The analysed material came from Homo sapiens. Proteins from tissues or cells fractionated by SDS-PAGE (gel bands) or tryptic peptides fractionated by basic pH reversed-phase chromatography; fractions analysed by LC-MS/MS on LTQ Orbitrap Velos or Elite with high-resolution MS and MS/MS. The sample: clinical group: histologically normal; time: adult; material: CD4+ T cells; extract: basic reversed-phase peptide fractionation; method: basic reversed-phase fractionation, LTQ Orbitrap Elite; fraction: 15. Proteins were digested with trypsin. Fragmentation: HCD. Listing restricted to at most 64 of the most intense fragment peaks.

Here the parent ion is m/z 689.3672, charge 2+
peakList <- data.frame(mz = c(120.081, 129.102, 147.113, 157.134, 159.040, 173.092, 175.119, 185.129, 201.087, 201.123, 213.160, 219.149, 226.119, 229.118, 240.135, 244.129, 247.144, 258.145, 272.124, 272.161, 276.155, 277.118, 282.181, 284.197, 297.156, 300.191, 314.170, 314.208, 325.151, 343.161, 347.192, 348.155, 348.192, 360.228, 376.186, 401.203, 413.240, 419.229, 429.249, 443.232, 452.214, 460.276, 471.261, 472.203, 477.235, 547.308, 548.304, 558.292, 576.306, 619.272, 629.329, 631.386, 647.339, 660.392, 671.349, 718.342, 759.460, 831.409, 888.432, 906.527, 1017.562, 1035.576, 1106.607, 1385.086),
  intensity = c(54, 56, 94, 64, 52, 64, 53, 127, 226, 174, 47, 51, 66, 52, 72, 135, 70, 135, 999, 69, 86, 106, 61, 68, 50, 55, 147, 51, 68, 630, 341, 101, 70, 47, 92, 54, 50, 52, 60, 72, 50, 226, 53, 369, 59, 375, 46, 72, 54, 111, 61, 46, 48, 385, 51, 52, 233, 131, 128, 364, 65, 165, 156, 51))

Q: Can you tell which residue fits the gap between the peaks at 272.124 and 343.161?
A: A gap of 71.037 fits alanine (A), residue mass 71.037.

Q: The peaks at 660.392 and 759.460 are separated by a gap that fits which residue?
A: The spacing comes out at 99.068. That corresponds to valine (V), residue mass 99.068.

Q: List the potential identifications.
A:
1) [Carbamyl]-DLAEFVISLAEK: secure

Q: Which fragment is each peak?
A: 147.113: y(1); 276.155: y(2); 347.192: y(3); 460.276: y(4); 547.308: y(5); 660.392: y(6); 759.460: y(7); 906.527: y(8); 1035.576: y(9); 1106.607: y(10); 159.040: b(1); 272.124: b(2); 343.161: b(3); 472.203: b(4); 619.272: b(5); 718.342: b(6); 129.102: y(1)-18; 258.145: y(2)-18; 1017.562: y(9)-18; 325.151: b(3)-18; 244.129: a(2); 157.134: internal LA-28; 173.092: internal AE-28; 185.129: internal LA; 201.087: internal AE; 201.123: internal IS; 213.160: internal VI; 219.149: internal FV-28; 247.144: internal FV; 272.161: internal SLA; 277.118: internal EF; 282.181: internal VIS-18; 300.191: internal VIS; 314.170: internal LAE; 314.208: internal ISL; 348.155: internal AEF; 360.228: internal FVI; 376.186: internal EFV; 401.203: internal SLAE; 120.081: Imm-F

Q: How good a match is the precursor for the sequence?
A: The calculated m/z equals 689.3666; accordingly, the error equals +0.8 ppm.

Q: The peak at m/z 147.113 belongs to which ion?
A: For m/z 147.113, the assignment is y(1): the last residue (K), charge 1+.

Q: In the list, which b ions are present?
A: b1, b2, b3, b4, b5 and b6.

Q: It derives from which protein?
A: ATP-dependent RNA helicase DHX8 (DHX8, Q14562), residues 48 to 59.